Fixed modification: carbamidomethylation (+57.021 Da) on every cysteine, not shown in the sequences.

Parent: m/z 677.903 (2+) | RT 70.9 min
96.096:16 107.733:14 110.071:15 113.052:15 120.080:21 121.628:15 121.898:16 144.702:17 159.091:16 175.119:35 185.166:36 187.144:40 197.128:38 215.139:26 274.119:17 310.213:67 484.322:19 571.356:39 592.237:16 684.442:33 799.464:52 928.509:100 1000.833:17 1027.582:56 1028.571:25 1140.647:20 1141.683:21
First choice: LTLVEDISPIVR
ID confidence: 99%
Modified residues: none
Molecular formula: C61H107N15O19
Intensity explained: 65%
Bond coverage: 8 of 11
From protein: Short-chain dehydrogenase (ASPBRDRAFT_130005, A0A1L9UE14)
Protein positions: 216-227
Precursor neutral mass: 1353.791 Da
Annotated peaks: y8 (928.509), b3-H2O (310.213), y9 (1027.582), y7 (799.464), a2 (187.144), y5 (571.356), b2-H2O (197.128), y1 (175.119), y6 (684.442), b2 (215.139), y10 (1140.647), y4 (484.322)

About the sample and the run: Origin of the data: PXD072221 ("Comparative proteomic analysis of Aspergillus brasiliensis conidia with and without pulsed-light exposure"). Organism of origin: Aspergillus brasiliensis CBS 101740. Conditions of this sample: strain: CBS 101740; material: conidia; treatment: untreated control; dose: 0 J/cm2. The digestion used trypsin. Instrument | Q Exactive HF.